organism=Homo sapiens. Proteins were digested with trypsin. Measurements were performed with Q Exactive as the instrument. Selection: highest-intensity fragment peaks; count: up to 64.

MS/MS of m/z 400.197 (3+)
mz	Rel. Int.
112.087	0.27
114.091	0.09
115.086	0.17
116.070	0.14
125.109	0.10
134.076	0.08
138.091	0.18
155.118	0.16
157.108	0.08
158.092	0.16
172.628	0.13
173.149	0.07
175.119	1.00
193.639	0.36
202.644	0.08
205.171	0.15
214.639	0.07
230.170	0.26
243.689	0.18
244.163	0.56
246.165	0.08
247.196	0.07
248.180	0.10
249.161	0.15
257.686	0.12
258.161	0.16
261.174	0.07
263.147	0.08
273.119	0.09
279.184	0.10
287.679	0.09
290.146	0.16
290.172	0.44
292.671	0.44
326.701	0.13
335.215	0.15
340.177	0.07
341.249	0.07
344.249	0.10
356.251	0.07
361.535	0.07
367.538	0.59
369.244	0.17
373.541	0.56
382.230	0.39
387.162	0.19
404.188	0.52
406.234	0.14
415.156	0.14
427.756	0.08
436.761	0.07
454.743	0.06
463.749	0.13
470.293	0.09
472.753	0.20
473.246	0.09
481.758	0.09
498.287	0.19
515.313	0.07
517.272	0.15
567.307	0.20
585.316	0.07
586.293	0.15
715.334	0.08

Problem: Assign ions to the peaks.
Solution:
112.087: Imm-R-NH3
157.108: y1-H2O
158.092: y1-NH3
175.119: y1
193.639: b1++
230.170: whole tag
258.161: b2++
273.119: y2-NH3
290.146: y2
292.671: b3-H3PO4++
367.538: precursor-H3PO4+++
387.162: y3-NH3
404.188: y3
406.234: b5-H3PO4++
463.749: b6-H3PO4++
498.287: b2-NH3
515.313: b2
517.272: y4
586.293: y5-H3PO4
715.334: y6-H3PO4

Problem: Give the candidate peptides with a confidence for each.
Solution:
#1 (+229.16)-RES(+79.97)INDR (99%)

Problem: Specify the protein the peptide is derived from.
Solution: Tyrosine-protein kinase BAZ1B (BAZ1B, Q9UIG0), residues 187 to 193.

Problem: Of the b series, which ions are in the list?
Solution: b1 and b2.